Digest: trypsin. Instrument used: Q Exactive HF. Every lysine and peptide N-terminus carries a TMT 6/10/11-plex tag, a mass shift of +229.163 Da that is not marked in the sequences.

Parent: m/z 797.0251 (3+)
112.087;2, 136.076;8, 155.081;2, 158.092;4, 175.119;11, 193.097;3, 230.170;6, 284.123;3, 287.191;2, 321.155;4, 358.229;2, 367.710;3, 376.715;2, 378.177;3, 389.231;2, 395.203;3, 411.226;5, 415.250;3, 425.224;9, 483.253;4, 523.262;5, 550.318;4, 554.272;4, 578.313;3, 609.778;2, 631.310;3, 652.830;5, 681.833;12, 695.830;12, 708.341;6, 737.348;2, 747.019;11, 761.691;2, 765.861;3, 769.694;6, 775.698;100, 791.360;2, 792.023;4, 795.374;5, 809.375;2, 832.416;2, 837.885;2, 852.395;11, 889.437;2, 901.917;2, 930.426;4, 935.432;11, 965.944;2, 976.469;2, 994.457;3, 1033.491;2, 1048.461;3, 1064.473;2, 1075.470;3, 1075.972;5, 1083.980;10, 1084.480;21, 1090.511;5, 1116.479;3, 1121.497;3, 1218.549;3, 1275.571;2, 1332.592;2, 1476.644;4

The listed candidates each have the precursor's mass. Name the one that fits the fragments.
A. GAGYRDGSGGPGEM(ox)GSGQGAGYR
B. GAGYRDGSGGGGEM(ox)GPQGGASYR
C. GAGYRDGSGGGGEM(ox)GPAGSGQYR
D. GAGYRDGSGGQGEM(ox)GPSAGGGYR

Option A.

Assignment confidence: very strong
Marked peaks: 112.087 [R-NH3 immonium], 136.076 [Y immonium], 158.092 [y1-NH3], 175.119 [y1], 230.170 [whole tag], 284.123 [int PGE], 287.191 [b1], 321.155 [y2-NH3], 358.229 [b2], 367.710 [b5²⁺], 378.177 [y3-NH3], 395.203 [y3], 415.250 [b3], 425.224 [b6²⁺], 523.262 [y5], 550.318 [a4], 554.272 [b10²⁺], 578.313 [b4], 631.310 [b12²⁺], 695.830 [b13²⁺], 708.341 [y7], 775.698 [p-CH4SO³⁺], 791.360 [p-NH3³⁺], 795.374 [y8], 832.416 [b6-NH3], 852.395 [y9], 889.437 [b7-NH3], 935.432 [y10-CH4SO], 976.469 [b8-NH3], 1033.491 [b9-NH3], 1064.473 [y11-CH4SO], 1090.511 [b10-NH3], 1121.497 [y12-CH4SO], 1218.549 [y13-CH4SO], 1275.571 [y14-CH4SO], 1332.592 [y15-CH4SO], 1476.644 [y17-CH4SO]